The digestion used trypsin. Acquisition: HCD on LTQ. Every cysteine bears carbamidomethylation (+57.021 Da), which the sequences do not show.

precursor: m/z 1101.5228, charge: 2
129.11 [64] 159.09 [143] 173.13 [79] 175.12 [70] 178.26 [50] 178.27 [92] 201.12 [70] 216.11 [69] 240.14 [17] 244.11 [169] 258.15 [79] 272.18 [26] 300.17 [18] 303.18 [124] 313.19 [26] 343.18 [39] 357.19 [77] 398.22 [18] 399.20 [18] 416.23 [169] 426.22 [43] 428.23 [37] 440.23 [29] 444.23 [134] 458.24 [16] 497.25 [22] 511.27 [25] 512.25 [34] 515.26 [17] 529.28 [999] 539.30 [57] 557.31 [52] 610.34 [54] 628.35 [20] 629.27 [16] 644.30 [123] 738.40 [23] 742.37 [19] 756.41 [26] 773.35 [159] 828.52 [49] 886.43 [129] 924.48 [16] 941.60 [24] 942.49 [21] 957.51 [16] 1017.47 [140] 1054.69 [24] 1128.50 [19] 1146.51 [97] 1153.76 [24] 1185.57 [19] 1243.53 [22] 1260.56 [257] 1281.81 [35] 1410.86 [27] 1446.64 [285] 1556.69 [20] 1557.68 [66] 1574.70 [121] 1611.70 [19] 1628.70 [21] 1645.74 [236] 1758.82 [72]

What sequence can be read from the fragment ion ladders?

Given a precursor m/z of 1101.5228 and a charge of 2+, the neutral mass equals 2201.031 Da.

The y series goes from the C-terminus, and its starting value is water plus a proton (19.018):
y1 175.12: +156.10 = R
y2 303.18: +128.06 = Q
y4 529.28: +226.10 = a mass that would fit E + P
y5 644.30: +115.02 = D
y6 773.35: +129.05 = E
y7 886.43: +113.08 = L/I
y8 1017.47: +131.04 = M
y9 1146.51: +129.04 = E
y10 1260.56: +114.05 = N
y11 1446.64: +186.08 = W
y12 1574.70: +128.06 = Q
y13 1645.74: +71.04 = A
y14 1758.82: +113.08 = L/I
The whole peptide (MH+) lies 443.22 above the last y ion, matching a stretch that the mass alone does not identify

Reading from the N-terminal end, the b series starts at a proton (1.007):
b2 201.12: +200.11 = a mass that would fit L/I + S, or T + V
b3 258.15: +57.03 = G
b4 444.23: +186.08 = W
b5 557.31: +113.08 = L/I
b6 628.35: +71.04 = A
b7 756.41: +128.06 = Q
b8 942.49: +186.08 = W
b10 1185.57: +243.08 = a mass that would fit D + Q, or E + N

Combined: {200.11}GWLAQWNEMLED{226.10}QR. These steps give only the mass of each gap. L stands for leucine or isoleucine, which have the same mass.

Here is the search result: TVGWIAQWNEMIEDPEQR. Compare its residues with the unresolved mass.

Gap 200.11 -> TV (200.116)
Gap 226.10 -> PE (226.095)
Its calculated mass is 2201.021 Da, and the precursor gives 2201.031.

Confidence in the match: near certain
Interpreted peaks: y4 (529.28), y11 (1446.64), y10 (1260.56), y13 (1645.74), a4 (416.23), internal GW (244.11), y6 (773.35), imm. W (159.09), y8 (1017.47), b4 (444.23), y7 (886.43), y2 (303.18), y5 (644.30), y12 (1574.70), y9 (1146.51), b3 (258.15), a2 (173.13), internal GWI (357.19), y14 (1758.82), b2 (201.12), y1 (175.12), internal GW-CO (216.11), y12-NH3 (1557.68), b5-H2O (539.30), b6-H2O (610.34), b5 (557.31), b4-H2O (426.22), internal VGW (343.18), internal GWIA (428.23), y4-NH3 (512.25), internal WI-CO (272.18), internal IAQ (313.19), b7 (756.41), y4-H2O (511.27), b7-H2O (738.40), y10-NH3 (1243.53), b8 (942.49), y13-NH3 (1628.70), b6 (628.35), y12-H2O (1556.69), y9-H2O (1128.50), b10 (1185.57), internal WI (300.17), b3-H2O (240.14), b8-H2O (924.48)